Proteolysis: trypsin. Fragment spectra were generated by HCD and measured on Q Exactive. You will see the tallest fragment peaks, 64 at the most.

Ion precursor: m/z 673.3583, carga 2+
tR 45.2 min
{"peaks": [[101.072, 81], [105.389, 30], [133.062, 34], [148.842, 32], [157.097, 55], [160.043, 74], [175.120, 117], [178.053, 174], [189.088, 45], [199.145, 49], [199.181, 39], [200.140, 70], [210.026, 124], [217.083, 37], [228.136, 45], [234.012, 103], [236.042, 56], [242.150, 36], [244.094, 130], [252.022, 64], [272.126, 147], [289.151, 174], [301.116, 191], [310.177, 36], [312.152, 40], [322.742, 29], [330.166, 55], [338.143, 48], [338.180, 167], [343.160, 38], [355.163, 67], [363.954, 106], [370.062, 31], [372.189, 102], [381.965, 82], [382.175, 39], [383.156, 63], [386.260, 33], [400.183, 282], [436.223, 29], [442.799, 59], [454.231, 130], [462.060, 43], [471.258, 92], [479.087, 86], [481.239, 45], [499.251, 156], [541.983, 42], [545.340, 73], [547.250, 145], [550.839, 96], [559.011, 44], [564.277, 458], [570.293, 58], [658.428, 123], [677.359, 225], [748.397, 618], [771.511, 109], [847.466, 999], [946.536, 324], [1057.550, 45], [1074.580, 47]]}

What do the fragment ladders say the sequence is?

Precursor m/z 673.3583, charge 2+, neutral mass 1344.702 Da.

Reading the y ions from the C-terminus, with water plus a proton (19.018) as the start:
y1 175.120: +156.102 = R
y2 338.180: +163.060 = Y
y4 564.277: +226.097 = tentatively E + P, order unknown
y5 677.359: +113.082 = L/I
y6 748.397: +71.038 = A
y7 847.466: +99.069 = V
y8 946.536: +99.070 = V
y9 1074.580: +128.044 = Q
The last y ion falls 271.13 short of MH+, which corresponds to tentatively D + R, order unknown

b ladder (N-terminus first), start = proton (1.007):
b? 157.097: +156.090 = tentatively R, or G + V, order unknown
b? 272.126: +115.029 = D
b? 400.183: +128.057 = Q
b? 499.251: +99.068 = V

Putting the steps together: <gap 156.090>DQVVAL<gap 226.097>YR. This is not a full sequence. Read L as L or I.

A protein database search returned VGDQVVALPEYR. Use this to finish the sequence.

156.090: VG, 156.090 by calculation
226.097: PE, 226.095 by calculation
The whole peptide comes to 1344.704 Da, against 1344.702 measured.

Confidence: 99%
Matched peaks: 101.072 = immonium Q; 157.097 = b_2; 175.120 = y_1; 199.145 = internal VV; 200.140 = internal QV-CO; 228.136 = internal QV; 244.094 = internal DQ; 272.126 = b_3; 301.116 = internal GDQ; 338.180 = y_2; 343.160 = internal DQV; 372.189 = a_4; 382.175 = b_4-H2O; 383.156 = b_4-NH3; 400.183 = b_4; 471.258 = a_5; 481.239 = b_5-H2O; 499.251 = b_5; 547.250 = y_4-NH3; 564.277 = y_4; 677.359 = y_5; 748.397 = y_6; 847.466 = y_7; 946.536 = y_8; 1074.580 = y_9